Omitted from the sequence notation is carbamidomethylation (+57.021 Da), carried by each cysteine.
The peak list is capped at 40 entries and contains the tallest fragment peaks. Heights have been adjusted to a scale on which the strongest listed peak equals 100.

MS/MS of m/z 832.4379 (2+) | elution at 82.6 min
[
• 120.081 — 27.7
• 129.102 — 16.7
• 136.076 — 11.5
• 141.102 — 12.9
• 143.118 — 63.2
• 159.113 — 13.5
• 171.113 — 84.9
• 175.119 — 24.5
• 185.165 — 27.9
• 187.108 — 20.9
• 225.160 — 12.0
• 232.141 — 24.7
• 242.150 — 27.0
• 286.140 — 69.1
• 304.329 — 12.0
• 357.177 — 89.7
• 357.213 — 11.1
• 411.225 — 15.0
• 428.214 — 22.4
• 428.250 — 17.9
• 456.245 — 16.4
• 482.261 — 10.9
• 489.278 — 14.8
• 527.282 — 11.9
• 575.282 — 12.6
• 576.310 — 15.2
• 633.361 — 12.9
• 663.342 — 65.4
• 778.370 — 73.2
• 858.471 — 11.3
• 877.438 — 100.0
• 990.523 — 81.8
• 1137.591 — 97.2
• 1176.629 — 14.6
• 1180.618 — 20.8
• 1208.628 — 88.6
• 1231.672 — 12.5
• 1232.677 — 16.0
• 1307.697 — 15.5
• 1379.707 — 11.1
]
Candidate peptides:
#1 AVADVAFIVDSSGSIGR (possible)
#2 AVADVAFLVDSSGSIGR (possible)
These differ only by I and L, which have the same mass.
Measured neutral mass: 1662.861 Da
Ions assigned (top candidate): immonium F (120.081) | a2 (143.118) | b2 (171.113) | y1 (175.119) | y2 (232.141) | b3 (242.150) | internal VAD (286.140) | b4 (357.177) | a5 (428.250) | b5 (456.245) | y5 (489.278) | b6 (527.282) | y6 (576.310) | y7 (663.342) | y8 (778.370) | y9 (877.438) | y10 (990.523) | y11 (1137.591) | y12 (1208.628) | y13 (1307.697)

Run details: Enzyme: trypsin. The peptides were measured on Q Exactive.